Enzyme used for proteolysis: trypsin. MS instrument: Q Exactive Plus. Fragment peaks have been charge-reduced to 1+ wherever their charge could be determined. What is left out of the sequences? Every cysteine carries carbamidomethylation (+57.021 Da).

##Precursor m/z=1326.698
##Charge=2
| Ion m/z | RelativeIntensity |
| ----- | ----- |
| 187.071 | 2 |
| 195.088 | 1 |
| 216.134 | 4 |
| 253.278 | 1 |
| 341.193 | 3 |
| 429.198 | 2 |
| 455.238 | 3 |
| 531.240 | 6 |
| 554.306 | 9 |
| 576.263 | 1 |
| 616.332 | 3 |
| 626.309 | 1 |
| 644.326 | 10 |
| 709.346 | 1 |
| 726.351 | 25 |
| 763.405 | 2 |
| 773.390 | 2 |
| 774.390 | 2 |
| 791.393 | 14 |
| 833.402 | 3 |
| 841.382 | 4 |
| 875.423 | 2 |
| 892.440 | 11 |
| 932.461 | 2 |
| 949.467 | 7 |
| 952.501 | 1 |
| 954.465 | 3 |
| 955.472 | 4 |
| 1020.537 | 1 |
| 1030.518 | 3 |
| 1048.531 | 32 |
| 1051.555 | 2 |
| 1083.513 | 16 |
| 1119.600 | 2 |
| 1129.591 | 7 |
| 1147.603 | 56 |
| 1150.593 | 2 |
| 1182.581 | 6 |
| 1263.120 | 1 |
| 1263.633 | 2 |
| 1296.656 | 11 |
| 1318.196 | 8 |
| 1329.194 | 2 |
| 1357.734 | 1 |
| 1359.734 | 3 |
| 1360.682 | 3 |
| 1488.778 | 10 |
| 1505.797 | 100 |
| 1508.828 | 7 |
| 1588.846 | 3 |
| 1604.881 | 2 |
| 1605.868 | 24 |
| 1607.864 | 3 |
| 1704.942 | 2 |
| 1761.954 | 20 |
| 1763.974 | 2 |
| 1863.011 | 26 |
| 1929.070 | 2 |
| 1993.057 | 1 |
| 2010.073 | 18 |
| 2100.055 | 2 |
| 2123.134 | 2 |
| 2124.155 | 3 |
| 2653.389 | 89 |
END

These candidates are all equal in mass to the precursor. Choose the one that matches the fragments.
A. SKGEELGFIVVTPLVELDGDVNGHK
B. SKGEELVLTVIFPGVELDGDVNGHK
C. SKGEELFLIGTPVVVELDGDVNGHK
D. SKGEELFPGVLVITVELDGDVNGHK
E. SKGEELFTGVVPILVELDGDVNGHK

E, sequence SKGEELFTGVVPILVELDGDVNGHK. Compare the matched b and y ions: 12 for A, 11 for B, 12 for C, 12 for D and 19 for E.

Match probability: 0.99
Peak identities: 1505.797 y14, 1147.603 b11, 1048.531 b10, 726.351 y7, 1083.513 y10, 791.393 b7, 892.440 b8, 644.326 b6, 1488.778 y14-NH3, 554.306 y5, 1318.196 prec-NH3^2, 1129.591 b11-H2O, 949.467 b9, 1182.581 y11, 531.240 b5, 841.382 y8, 216.134 b2, 1030.518 b10-H2O, 616.332 a6, 341.193 y3, 455.238 y4, 954.465 y9, 1604.881 y15, 1119.600 a11, 773.390 b7-H2O, 187.071 int. GE, 429.198 int. GEEL, 875.423 b8-NH3, 763.405 a7, 626.309 b6-H2O, 1357.734 b13, 195.088 int. GH, 1020.537 a10